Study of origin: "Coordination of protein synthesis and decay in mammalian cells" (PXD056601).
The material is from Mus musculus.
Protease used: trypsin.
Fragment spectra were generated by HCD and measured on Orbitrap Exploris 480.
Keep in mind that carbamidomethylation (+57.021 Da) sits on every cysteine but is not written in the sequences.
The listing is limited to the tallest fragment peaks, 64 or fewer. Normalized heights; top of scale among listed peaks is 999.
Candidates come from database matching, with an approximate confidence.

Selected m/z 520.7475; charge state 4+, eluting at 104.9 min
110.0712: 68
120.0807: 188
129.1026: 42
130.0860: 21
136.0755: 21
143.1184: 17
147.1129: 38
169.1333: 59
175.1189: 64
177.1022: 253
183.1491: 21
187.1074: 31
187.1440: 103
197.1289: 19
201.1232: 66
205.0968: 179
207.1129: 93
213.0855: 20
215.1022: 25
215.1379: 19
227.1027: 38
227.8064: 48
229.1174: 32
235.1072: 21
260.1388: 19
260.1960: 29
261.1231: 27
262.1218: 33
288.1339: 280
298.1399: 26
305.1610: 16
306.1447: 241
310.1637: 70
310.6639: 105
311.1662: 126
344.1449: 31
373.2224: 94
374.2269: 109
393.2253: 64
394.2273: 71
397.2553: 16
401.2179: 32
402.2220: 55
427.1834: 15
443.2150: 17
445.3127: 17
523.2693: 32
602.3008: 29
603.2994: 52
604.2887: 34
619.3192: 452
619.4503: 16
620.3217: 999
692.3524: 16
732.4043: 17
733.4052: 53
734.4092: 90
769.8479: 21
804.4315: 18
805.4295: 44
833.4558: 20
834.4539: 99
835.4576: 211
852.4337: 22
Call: no reliable match
Observed mass: 2078.961 Da